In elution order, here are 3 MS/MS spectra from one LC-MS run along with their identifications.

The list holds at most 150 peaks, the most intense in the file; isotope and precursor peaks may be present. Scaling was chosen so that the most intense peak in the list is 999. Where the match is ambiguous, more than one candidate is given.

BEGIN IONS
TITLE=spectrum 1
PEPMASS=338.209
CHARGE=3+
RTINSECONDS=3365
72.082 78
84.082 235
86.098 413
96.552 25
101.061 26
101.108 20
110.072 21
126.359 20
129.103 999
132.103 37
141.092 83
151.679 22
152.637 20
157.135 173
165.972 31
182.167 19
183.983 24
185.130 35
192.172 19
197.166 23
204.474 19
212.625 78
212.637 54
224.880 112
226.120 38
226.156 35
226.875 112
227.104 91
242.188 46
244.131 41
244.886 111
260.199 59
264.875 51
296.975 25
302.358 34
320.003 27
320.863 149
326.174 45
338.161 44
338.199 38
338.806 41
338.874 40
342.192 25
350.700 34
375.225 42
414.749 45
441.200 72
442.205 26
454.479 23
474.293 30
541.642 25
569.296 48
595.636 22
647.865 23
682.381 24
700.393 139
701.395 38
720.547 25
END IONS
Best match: ALKPEVDKL [99%]
Peak assignments:
132.103,y1
260.199,y2
375.225,y3
474.293,y4
700.393,y6
350.700,y6^2
414.749,y7^2
185.130,b2
242.188,y2-18
682.381,y6-18
157.135,a2
326.174,internal PEV
441.200,internal PEVD
569.296,internal PEVDK
72.082,imm(V)
84.082,imm(K-17)
86.098,imm(L/I)
101.108,imm(K)
442.205,internal PEVD+i
701.395,y6+i

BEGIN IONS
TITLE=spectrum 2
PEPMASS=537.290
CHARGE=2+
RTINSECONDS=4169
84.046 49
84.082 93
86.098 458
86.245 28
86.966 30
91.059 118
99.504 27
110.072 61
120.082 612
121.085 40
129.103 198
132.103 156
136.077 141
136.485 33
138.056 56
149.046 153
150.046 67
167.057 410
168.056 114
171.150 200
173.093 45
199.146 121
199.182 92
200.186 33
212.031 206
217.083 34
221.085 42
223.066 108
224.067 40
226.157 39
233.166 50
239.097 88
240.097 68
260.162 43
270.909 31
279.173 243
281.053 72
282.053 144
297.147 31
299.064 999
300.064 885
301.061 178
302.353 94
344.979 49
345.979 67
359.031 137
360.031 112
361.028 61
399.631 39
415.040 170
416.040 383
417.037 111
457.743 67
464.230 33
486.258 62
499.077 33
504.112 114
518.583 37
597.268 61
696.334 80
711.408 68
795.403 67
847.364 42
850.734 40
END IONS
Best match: SEKHDVVFL [98%]
Peak assignments:
132.103,y1
279.173,y2
217.083,b2
597.268,b5
696.334,b6
795.403,b7
464.230,b4-18
84.046,imm(E-18)
84.082,imm(K-17)
86.098,imm(L/I)
110.072,imm(H)
120.082,imm(F)
121.085,imm(F)+i

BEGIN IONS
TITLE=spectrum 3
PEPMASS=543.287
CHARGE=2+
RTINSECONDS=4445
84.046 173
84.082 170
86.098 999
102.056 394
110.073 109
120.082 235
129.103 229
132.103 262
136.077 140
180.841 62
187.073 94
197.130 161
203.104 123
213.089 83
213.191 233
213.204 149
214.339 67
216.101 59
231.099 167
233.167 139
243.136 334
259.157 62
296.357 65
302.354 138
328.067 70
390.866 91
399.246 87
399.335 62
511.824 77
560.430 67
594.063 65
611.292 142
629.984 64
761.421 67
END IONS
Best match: TEHSRITEL [85%]; or none of these [15%]
Peak assignments:
132.103,y1
231.099,b2
611.292,b5
243.136,y2-18
213.089,b2-18
203.104,a2
84.046,imm(E-18)
86.098,imm(L/I)
102.056,imm(E)
110.073,imm(H)

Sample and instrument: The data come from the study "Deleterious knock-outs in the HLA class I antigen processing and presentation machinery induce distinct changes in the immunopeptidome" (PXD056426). The sample was sourced from Homo sapiens. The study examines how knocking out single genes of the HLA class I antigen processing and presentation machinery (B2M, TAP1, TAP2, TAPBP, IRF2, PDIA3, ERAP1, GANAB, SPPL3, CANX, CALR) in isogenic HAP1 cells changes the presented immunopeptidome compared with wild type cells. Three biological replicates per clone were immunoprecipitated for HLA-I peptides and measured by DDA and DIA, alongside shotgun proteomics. Sample details: strain: HAP1; material: cultured cells; extract: HLA class I immunopeptides (W6/32 immunoprecipitation). Protease treatment was omitted before the peptides were measured. Measured on Q Exactive HF (HCD).